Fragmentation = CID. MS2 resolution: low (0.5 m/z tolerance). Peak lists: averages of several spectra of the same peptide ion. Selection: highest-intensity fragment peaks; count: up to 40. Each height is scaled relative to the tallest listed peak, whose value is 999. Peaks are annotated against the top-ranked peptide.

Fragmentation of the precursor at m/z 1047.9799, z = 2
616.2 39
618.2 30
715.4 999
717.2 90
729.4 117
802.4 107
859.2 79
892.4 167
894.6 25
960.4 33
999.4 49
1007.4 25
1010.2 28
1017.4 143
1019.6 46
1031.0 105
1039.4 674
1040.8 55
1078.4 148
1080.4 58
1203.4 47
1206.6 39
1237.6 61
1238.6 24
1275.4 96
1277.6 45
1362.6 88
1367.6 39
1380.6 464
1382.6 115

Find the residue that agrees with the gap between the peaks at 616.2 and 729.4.
The spacing of 113.2 matches leucine or isoleucine (L/I), whose residue mass is 113.1.

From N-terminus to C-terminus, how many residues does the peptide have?
Peptide length = 17 residues.

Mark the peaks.
618.2: y4 | 715.4: y5 | 802.4: y6 | 859.2: y7 | 960.4: y8 | 1017.4: y9 | 1203.4: y10 | 616.2: b5 | 729.4: b6 | 892.4: b7 | 1078.4: b8 | 1380.6: b12 | 999.4: y9-H2O | 1275.4: b11-H2O | 1362.6: b12-H2O | 1039.4: prec-H2O²⁺

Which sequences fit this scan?
[Acetyl]-AQNM[Oxidation]LLYWGTGSPPC[Carbamidomethyl]WR (0.99)

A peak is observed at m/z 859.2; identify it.
Peak m/z 859.2 -> y7: the last 7 residues (GSPPCWR), charge 1+.